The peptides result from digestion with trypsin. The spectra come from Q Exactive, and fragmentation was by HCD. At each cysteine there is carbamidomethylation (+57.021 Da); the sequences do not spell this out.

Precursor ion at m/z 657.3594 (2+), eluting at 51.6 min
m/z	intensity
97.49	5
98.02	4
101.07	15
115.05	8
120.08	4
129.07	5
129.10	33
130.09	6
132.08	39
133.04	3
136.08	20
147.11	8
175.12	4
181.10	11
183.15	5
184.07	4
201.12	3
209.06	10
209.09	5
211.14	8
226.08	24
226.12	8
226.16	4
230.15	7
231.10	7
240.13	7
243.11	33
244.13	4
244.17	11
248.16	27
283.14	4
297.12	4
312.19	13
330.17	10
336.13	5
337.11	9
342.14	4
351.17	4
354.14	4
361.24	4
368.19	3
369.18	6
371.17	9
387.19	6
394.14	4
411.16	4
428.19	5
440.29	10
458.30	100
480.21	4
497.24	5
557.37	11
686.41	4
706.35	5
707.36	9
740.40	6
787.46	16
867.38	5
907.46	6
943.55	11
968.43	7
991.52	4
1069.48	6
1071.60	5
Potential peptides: {"NQQGVTEVPLTK": 0.99}
Modified residues: none; Chemical formula: C56H96N16O20; Precursor error: +4.2 ppm; Share of listed intensity explained: 60%; Backbone bonds with an ion: 10 of 11; Order taken from the database: N1-Q2
Fragment matches:
| m/z | ion |
|---|---|
| 147.11 | y1 |
| 248.16 | y2 |
| 361.24 | y3 |
| 458.30 | y4 |
| 557.37 | y5 |
| 686.41 | y6 |
| 787.46 | y7 |
| 943.55 | y9 |
| 1071.60 | y10 |
| 243.11 | b2 |
| 371.17 | b3 |
| 428.19 | b4 |
| 129.10 | y1-18 |
| 130.09 | y1-17 |
| 230.15 | y2-18 |
| 440.29 | y4-18 |
| 226.08 | b2-17 |
| 354.14 | b3-17 |
| 411.16 | b4-17 |
| 183.15 | int PL-28 |
| 201.12 | int VT |
| 211.14 | int PL |
| 231.10 | int TE |
| 312.19 | int PLT |
| 330.17 | int VTE |
| 387.19 | int GVTE |
| 101.07 | imm. Q |